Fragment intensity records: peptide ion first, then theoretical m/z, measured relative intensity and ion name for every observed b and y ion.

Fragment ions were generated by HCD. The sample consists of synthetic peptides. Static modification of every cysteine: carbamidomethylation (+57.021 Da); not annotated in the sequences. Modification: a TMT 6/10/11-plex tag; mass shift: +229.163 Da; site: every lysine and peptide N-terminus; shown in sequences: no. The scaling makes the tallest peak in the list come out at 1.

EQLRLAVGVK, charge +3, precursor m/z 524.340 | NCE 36
238.176  0.01 y2 2+;
316.221  0.03 y4 2+;
359.213  0.16 b1;
376.276  0.45 y1;
378.732  0.50 b4 2+;
435.274  0.05 b5 2+;
470.793  0.14 b6 2+;
475.344  0.16 y2;
486.332  0.04 y7 2+;
487.271  0.33 b2;
520.327  0.08 b7 2+;
532.366  1.00 y3;
542.874  0.07 y8 2+;
548.837  0.12 b8 2+;
598.372  0.13 b9 2+;
600.355  0.14 b3;
606.903  0.28 y9 2+;
631.434  0.40 y4;
702.471  0.29 y5;
756.457  0.02 b4;
815.555  0.23 y6;
940.578  0.04 b6;
1039.646  0.04 b7;
1096.668  0.03 b8;
1195.736  0.05 b9

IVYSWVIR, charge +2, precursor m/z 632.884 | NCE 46
175.119  1.00 y1;
288.203  0.17 y2;
343.254  0.71 b1;
387.271  0.08 y3;
442.323  0.57 b2;
573.351  0.07 y4;
605.386  0.53 b3;
660.383  0.07 y5;
692.418  0.74 b4;
823.446  0.10 y6;
878.497  0.11 b5;
922.515  0.16 y7;
977.566  0.03 b6

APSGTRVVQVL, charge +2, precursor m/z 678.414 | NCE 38
132.102  0.05 y1;
231.170  0.12 y2;
301.207  1.00 b1;
359.229  0.02 y3;
398.260  0.02 b2;
400.235  0.17 b6 2+;
436.272  0.04 y8 2+;
449.769  0.04 b7 2+;
485.292  0.12 b3;
499.303  0.06 b8 2+;
542.314  0.07 b4;
563.333  0.34 b9 2+;
612.867  0.13 b10 2+;
643.361  0.05 b5;
713.467  0.01 y6;
871.536  0.02 y8;
958.568  0.05 y9;
997.599  0.02 b8;
1055.621  0.73 y10;
1125.658  0.02 b9

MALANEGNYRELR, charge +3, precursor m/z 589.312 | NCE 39
175.119  0.79 y1;
287.177  0.02 y4 2+;
288.203  1.00 y2;
361.211  0.32 b1;
368.709  0.07 y5 2+;
417.246  0.17 y3;
425.730  0.02 y6 2+;
432.248  0.79 b2;
454.241  0.55 y7 2+;
518.762  0.03 y8 2+;
545.332  0.77 b3;
573.347  0.02 y4;
575.784  0.03 y9 2+;
611.302  0.06 y10 2+;
616.369  0.46 b4;
667.844  0.08 y11 2+;
675.345  0.14 b10 2+;
703.363  0.17 y12 2+;
730.412  0.26 b5;
736.410  0.01 y5;
739.867  0.16 b11 2+;
796.409  0.09 b12 2+;
859.455  0.07 b6;
907.474  0.03 y7;
916.476  0.03 b7;
1030.519  0.04 b8;
1150.560  0.01 y9;
1193.582  0.01 b9;
1221.597  0.02 y10

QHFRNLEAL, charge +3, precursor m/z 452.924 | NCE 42
120.081  0.20 imm. F;
132.102  0.68 y1;
203.139  0.16 y2;
248.147  0.09 b2 2+;
321.682  0.04 b3 2+;
358.229  0.36 b1;
399.732  0.42 b4 2+;
456.754  1.00 b5 2+;
495.288  0.34 b2;
513.296  0.23 b6 2+;
577.817  0.33 b7 2+;
613.336  0.01 b8 2+;
642.356  0.09 b3;
715.410  0.01 y6;
912.500  0.02 b5

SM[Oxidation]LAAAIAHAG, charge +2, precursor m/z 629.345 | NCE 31
284.135  1.00 y3;
317.202  0.03 b1;
355.172  0.33 y4;
464.238  0.04 b2;
468.257  0.06 y5;
539.294  0.04 y6;
556.310  1.00 b9 2+;
577.322  0.04 b3;
591.829  0.64 b10 2+;
610.331  0.02 y7;
648.359  0.10 b4;
681.368  0.01 y8;
719.396  0.21 b5;
790.433  0.64 b6;
903.517  0.41 b7;
974.554  0.98 b8

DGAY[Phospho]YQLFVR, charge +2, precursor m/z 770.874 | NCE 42
175.119  1.00 y1;
274.187  0.20 y2;
345.197  0.79 b1;
402.219  0.15 b2;
421.256  0.24 y3;
473.256  0.38 b3;
534.340  0.13 y4;
662.398  0.08 y5;
716.285  0.59 b4;
825.462  0.08 y6;
879.349  0.25 b5;
1007.407  0.30 b6;
1068.491  0.03 y7;
1120.491  0.07 b7;
1139.529  0.03 y8;
1196.550  0.26 y9;
1267.560  0.03 b8